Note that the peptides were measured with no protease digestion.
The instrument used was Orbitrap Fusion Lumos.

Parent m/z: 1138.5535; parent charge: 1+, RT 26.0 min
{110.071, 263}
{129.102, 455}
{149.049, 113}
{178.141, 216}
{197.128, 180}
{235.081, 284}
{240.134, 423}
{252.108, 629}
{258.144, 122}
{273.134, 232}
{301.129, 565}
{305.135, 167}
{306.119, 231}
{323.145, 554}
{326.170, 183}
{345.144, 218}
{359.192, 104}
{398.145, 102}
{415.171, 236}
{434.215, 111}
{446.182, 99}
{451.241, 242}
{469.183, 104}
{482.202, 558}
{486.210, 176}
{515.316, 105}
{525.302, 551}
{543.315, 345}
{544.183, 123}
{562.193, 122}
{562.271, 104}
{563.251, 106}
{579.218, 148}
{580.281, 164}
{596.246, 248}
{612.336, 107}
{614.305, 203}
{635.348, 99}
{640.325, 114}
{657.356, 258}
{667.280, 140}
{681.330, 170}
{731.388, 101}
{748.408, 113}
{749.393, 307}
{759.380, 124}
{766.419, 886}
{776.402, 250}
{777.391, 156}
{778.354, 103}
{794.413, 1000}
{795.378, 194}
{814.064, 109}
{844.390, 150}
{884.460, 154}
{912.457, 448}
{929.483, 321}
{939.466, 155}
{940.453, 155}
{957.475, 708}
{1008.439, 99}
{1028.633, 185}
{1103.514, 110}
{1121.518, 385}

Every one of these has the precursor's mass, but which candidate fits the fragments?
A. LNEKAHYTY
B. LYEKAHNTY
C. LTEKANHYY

Option: C; peptide: LTEKANHYY.

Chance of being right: 99%
Fragment matches: 345.144 y2; 482.202 y3; 596.246 y4; 667.280 y5; 795.378 y6; 543.315 b5; 657.356 b6; 794.413 b7; 957.475 b8; 579.218 y4-NH3; 778.354 y6-NH3; 1008.439 y8-NH3; 525.302 b5-H2O; 640.325 b6-NH3; 776.402 b7-H2O; 777.391 b7-NH3; 939.466 b8-H2O; 940.453 b8-NH3; 515.316 a5; 766.419 a7; 929.483 a8; 1121.518 parent-NH3; 323.145 internal ANH; 359.192 internal TEK; 415.171 internal NHY; 451.241 internal KANH; 486.210 internal ANHY; 110.071 immonium H